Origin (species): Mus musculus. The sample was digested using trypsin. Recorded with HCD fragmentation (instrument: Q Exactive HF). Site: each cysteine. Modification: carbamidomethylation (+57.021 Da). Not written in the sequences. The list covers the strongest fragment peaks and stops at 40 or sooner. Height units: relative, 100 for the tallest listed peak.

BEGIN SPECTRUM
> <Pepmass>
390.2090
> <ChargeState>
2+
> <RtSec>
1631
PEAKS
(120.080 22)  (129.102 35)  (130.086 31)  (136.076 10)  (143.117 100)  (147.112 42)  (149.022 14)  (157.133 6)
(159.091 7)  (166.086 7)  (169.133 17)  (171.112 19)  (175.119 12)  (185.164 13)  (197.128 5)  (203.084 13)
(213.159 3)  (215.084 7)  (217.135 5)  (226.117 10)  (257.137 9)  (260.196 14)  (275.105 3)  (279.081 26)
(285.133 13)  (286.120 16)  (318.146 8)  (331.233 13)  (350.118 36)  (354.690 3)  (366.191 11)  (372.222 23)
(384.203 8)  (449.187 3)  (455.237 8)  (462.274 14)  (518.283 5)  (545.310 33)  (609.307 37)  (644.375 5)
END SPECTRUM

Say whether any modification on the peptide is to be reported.
Yes; oxidation on M3.

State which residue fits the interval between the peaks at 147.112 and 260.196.
The gap is 113.084, which matches leucine or isoleucine (L/I), residue mass 113.084.

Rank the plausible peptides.
AVM[Oxidation]MAIK (confidence 0.99)

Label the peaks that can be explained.
129.102: y1-H2O
130.086: y1-NH3
143.117: a2
147.112: y1
171.112: b2
203.084: internal MA
260.196: y2
279.081: internal M[Oxidation]M
318.146: b3
331.233: y3
350.118: internal M[Oxidation]MA
354.690: y6++
449.187: b4
462.274: y4
545.310: y5-CH4SO
609.307: y5
644.375: y6-CH4SO

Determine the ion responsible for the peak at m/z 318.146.
m/z 318.146 is b3: the first 3 residues (AVM), charge 1+.

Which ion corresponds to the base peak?
It is a2 at m/z 143.117: the first 2 residues (AV), charge 1+, minus CO.